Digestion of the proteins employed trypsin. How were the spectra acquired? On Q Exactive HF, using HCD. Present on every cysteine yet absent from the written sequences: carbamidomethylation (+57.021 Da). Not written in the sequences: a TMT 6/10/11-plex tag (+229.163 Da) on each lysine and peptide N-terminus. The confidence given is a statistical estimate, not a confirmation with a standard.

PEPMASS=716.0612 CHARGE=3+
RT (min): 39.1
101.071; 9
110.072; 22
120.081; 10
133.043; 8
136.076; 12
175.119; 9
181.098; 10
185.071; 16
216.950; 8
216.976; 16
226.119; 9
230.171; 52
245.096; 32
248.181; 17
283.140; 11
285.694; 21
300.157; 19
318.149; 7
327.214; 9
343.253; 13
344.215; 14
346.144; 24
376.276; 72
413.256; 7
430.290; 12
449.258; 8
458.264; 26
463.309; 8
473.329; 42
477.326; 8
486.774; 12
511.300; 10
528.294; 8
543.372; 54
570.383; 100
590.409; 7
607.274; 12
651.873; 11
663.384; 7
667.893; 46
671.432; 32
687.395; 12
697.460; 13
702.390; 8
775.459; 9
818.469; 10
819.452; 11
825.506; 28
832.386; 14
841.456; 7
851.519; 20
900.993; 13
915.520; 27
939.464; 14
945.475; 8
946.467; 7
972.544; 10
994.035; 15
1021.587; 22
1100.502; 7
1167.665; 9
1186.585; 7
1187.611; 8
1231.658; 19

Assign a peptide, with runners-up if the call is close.
* ISLPGQM[Oxidation]TGTPM[Oxidation]TPPK (high)

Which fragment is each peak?
376.276 y(1)+ +K, 473.329 y(2)+ +P, 570.383 y(3)+ +P, 285.694 y(3)++, 671.432 y(4)+ +T, 818.469 y(5)+ +M[Oxidation], 915.520 y(6)+ +P, 458.264 y(6)++, 343.253 b(1)+ +I, 430.290 b(2)+ +S, 543.372 b(3)+ +L, 825.506 b(6)+ +PGQ, 972.544 b(7)+ +M[Oxidation], 1231.658 b(10)+ +TGT, 327.214 y(4)-H2O++, 851.519 y(6)-CH4SO+, 449.258 y(6)-H2O++, 528.294 y(8)-H2O++, 1167.665 b(10)-CH4SO+, 245.096 internal PM[Oxidation], 283.140 internal PGQ, 346.144 internal TPM[Oxidation], 101.071 Q immonium, 230.171 whole tag

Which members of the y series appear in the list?
y1, y2, y3, y4, y5 and y6.

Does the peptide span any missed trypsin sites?
There are none.

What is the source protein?
Golgi reassembly stacking protein 2 (Gorasp2, A0A8I6A616), residues 213 to 228.